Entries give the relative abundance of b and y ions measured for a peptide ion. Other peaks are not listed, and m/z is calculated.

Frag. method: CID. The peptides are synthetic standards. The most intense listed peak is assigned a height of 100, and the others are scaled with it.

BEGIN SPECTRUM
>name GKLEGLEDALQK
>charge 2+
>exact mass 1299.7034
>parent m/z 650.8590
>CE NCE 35
275.171 (rel. 5) [y2]
299.208 (rel. 2) [b3]
299.682 (rel. 4) [b6^2+]
364.203 (rel. 2) [b7^2+]
388.255 (rel. 49) [y3]
421.716 (rel. 3) [b8^2+]
428.250 (rel. 3) [b4]
457.235 (rel. 2) [b9^2+]
485.272 (rel. 4) [b5]
513.777 (rel. 4) [b10^2+]
558.301 (rel. 4) [y10^2+]
574.320 (rel. 31) [y5]
577.806 (rel. 10) [b11^2+]
598.356 (rel. 4) [b6]
622.348 (rel. 5) [y11^2+]
703.362 (rel. 2) [y6]
727.398 (rel. 14) [b7]
816.446 (rel. 1) [y7]
913.463 (rel. 100) [b9]
1026.547 (rel. 13) [b10]
1154.605 (rel. 25) [b11]
END SPECTRUM

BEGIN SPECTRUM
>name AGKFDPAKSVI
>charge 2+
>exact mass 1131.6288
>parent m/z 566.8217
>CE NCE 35
231.170 (rel. 3) [y2]
257.161 (rel. 4) [b3]
318.202 (rel. 1) [y3]
404.229 (rel. 10) [b4]
408.224 (rel. 9) [b8^2+]
446.297 (rel. 3) [y4]
451.740 (rel. 7) [b9^2+]
501.274 (rel. 100) [b10^2+]
502.792 (rel. 9) [y9^2+]
517.334 (rel. 2) [y5]
519.256 (rel. 54) [b5]
531.303 (rel. 4) [y10^2+]
614.387 (rel. 41) [y6]
616.309 (rel. 2) [b6]
687.346 (rel. 10) [b7]
729.414 (rel. 9) [y7]
815.441 (rel. 20) [b8]
876.483 (rel. 10) [y8]
902.473 (rel. 3) [b9]
1001.541 (rel. 4) [b10]
END SPECTRUM

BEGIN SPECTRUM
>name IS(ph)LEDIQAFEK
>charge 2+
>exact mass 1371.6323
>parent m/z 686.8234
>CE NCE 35
276.155 (rel. 1) [y2]
423.224 (rel. 1) [y3]
425.719 (rel. 2) [y7^2+]
494.261 (rel. 3) [y4]
523.216 (rel. 2) [b4]
622.320 (rel. 6) [y5]
630.281 (rel. 6) [y10^2+]
638.243 (rel. 100) [b5]
735.404 (rel. 2) [y6]
850.430 (rel. 2) [y7]
879.386 (rel. 1) [b7]
979.473 (rel. 1) [y8]
1092.557 (rel. 1) [y9]
END SPECTRUM

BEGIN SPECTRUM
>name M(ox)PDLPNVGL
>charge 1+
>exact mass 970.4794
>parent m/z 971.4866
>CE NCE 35
360.122 (rel. 2) [b3]
473.206 (rel. 33) [b4]
499.287 (rel. 84) [y5]
570.259 (rel. 2) [b5]
612.372 (rel. 37) [y6]
684.302 (rel. 9) [b6]
727.398 (rel. 5) [y7]
783.371 (rel. 100) [b7]
824.451 (rel. 3) [y8]
840.392 (rel. 27) [b8]
END SPECTRUM

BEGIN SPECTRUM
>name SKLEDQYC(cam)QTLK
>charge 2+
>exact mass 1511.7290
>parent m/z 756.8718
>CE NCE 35
216.134 (rel. 4) [b2]
260.197 (rel. 3) [y2]
329.218 (rel. 11) [b3]
361.245 (rel. 8) [y3]
458.261 (rel. 13) [b4]
489.303 (rel. 7) [y4]
573.288 (rel. 70) [b5]
627.277 (rel. 4) [b10^2+]
649.334 (rel. 37) [y5]
683.819 (rel. 6) [b11^2+]
701.346 (rel. 6) [b6]
713.356 (rel. 13) [y11^2+]
812.397 (rel. 39) [y6]
864.410 (rel. 11) [b7]
940.456 (rel. 100) [y7]
1024.440 (rel. 7) [b8]
1055.483 (rel. 62) [y8]
1152.499 (rel. 8) [b9]
1184.525 (rel. 55) [y9]
1253.547 (rel. 9) [b10]
1297.609 (rel. 67) [y10]
1366.631 (rel. 15) [b11]
END SPECTRUM

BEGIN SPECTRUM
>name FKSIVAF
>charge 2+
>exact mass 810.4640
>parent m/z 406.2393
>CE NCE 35
166.086 (rel. 69) [y1]
237.123 (rel. 45) [y2]
276.171 (rel. 21) [b2]
323.700 (rel. 5) [b6^2+]
332.705 (rel. 1) [y6^2+]
336.192 (rel. 9) [y3]
363.203 (rel. 1) [b3]
476.287 (rel. 10) [b4]
536.308 (rel. 17) [y5]
575.355 (rel. 54) [b5]
646.392 (rel. 100) [b6]
664.403 (rel. 3) [y6]
END SPECTRUM

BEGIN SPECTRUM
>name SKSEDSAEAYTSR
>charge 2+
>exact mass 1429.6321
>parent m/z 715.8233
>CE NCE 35
216.134 (rel. 6) [b2]
262.151 (rel. 3) [y2]
303.166 (rel. 3) [b3]
363.199 (rel. 11) [y3]
432.209 (rel. 8) [b4]
442.709 (rel. 2) [y8^2+]
500.223 (rel. 1) [y9^2+]
526.262 (rel. 20) [y4]
547.236 (rel. 30) [b5]
564.744 (rel. 4) [y10^2+]
585.251 (rel. 3) [b11^2+]
597.299 (rel. 35) [y5]
608.260 (rel. 7) [y11^2+]
628.768 (rel. 3) [b12^2+]
634.268 (rel. 7) [b6]
672.307 (rel. 15) [y12^2+]
705.305 (rel. 6) [b7]
726.342 (rel. 24) [y6]
797.379 (rel. 24) [y7]
834.348 (rel. 14) [b8]
884.411 (rel. 67) [y8]
905.385 (rel. 11) [b9]
999.438 (rel. 47) [y9]
1068.448 (rel. 10) [b10]
1128.480 (rel. 26) [y10]
1169.496 (rel. 4) [b11]
1215.512 (rel. 100) [y11]
1256.528 (rel. 3) [b12]
END SPECTRUM

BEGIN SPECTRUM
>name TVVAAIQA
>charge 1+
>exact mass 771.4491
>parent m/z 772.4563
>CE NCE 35
331.198 (rel. 4) [y3]
371.229 (rel. 3) [b4]
402.235 (rel. 2) [y4]
442.266 (rel. 28) [b5]
473.272 (rel. 7) [y5]
555.350 (rel. 100) [b6]
572.340 (rel. 13) [y6]
683.409 (rel. 59) [b7]
END SPECTRUM